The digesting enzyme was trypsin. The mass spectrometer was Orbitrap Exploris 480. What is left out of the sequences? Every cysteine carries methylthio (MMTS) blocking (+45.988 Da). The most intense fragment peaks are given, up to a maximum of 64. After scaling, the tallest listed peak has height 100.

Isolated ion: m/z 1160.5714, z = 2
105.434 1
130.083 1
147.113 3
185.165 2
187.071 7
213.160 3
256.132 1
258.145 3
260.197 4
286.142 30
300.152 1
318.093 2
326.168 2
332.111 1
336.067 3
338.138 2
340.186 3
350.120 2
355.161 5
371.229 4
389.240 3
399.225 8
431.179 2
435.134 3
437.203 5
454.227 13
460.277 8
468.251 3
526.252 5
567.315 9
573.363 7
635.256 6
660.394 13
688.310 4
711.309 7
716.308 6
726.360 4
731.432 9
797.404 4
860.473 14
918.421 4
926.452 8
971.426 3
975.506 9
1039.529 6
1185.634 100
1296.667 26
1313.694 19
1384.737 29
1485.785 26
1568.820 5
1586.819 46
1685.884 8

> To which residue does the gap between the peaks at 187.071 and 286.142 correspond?
The observed gap, 99.071, agrees with the residue mass of valine (V), 99.068.

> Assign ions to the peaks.
  147.11 y1
  260.20 y2
  389.24 y3
  460.28 y4
  573.36 y5
  660.39 y6
  731.43 y7
  860.47 y8
  975.51 y9
  1185.63 y11
  1313.69 y12
  1384.74 y13
  1485.79 y14
  1586.82 y15
  1685.88 y16
  187.07 b2
  286.14 b3
  399.23 b4
  635.26 b6
  371.23 y3-H2O
  1296.67 y12-NH3
  1568.82 y15-H2O
  716.31 b7-H2O
  918.42 b9-H2O
  258.15 a3
  185.17 internal VL-CO
  213.16 internal VL
  332.11 internal LCS-H2O
  350.12 internal LCS
  454.23 internal QPLD
  526.25 internal PLDEA

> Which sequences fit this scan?
GEVLCSVTTAQPLDEASLAELK (confidence 99%)

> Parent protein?
ATP synthase peripheral stalk subunit OSCP, mitochondrial (EOD39_13958, A0A662YM76, Acipenser ruthenus), residues 134 to 155; number of other genes with the same peptide: 2.